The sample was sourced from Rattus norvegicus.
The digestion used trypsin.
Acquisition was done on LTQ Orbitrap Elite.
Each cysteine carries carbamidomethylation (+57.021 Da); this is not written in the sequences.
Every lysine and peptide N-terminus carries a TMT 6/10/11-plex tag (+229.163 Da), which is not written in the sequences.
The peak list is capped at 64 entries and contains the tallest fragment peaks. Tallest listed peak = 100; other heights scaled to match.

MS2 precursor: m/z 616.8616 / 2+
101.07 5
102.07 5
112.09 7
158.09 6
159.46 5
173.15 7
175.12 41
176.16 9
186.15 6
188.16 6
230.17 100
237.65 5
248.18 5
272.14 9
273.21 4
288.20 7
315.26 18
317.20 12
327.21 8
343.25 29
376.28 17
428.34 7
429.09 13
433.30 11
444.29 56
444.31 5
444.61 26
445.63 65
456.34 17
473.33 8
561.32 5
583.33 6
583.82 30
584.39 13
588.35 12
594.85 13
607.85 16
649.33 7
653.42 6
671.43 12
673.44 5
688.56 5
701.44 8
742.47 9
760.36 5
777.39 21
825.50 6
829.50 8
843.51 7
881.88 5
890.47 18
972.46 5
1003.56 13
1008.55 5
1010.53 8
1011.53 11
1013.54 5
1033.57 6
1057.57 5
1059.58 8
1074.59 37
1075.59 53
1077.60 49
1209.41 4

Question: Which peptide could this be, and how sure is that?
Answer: LIQSATTNR [99%]

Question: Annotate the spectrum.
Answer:
m/z 101.07: Imm-Q
m/z 112.09: Imm-R-NH3
m/z 158.09: y1-NH3+
m/z 175.12: y1+
m/z 230.17: cleaved tag
m/z 272.14: y2-NH3+
m/z 315.26: a1+
m/z 343.25: b1+
m/z 428.34: a2+
m/z 456.34: b2+
m/z 584.39: b3+
m/z 607.85: precursor-H2O++
m/z 649.33: y6+
m/z 653.42: b4-H2O+
m/z 671.43: b4+
m/z 742.47: b5+
m/z 760.36: y7-NH3+
m/z 777.39: y7+
m/z 825.50: b6-H2O+
m/z 843.51: b6+
m/z 890.47: y8+

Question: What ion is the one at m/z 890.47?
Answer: At m/z 890.47: y8+, corresponding to the last 8 residues (IQSATTNR), charge 1+.

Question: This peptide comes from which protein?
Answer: Glucosaminyl-phosphatidylinositol-acyltransferase PIGW (Pigw, Q7TSN4), residues 412 to 420.